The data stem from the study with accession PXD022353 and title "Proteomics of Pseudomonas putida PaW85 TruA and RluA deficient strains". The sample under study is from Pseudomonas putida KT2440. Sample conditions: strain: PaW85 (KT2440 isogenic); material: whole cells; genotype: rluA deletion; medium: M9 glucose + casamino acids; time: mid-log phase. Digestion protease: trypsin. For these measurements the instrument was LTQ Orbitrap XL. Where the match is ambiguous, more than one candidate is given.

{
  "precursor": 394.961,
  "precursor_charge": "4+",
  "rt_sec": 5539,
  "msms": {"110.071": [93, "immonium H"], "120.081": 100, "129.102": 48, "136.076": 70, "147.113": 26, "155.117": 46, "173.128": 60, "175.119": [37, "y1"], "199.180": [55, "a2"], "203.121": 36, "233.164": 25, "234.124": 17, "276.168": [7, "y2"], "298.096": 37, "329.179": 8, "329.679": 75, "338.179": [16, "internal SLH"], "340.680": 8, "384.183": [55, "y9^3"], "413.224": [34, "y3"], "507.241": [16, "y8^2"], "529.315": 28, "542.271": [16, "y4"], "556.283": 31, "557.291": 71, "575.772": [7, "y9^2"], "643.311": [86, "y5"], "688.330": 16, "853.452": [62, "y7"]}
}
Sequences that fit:
#1 IISLHC(cam)PLTEHTR (prob. 99%)
Mods: carbamidomethylation on C6; Monoisotopic mass: 1575.8191 Da; Share of listed intensity explained: 41%; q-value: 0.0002; From protein: D-lactate dehydrogenase (ldhA, Q88MC4); Position in protein: 213-225; Species: Pseudomonas putida; Measured neutral mass: 1575.815 Da; Order taken from the database: I1-L4, P7-L8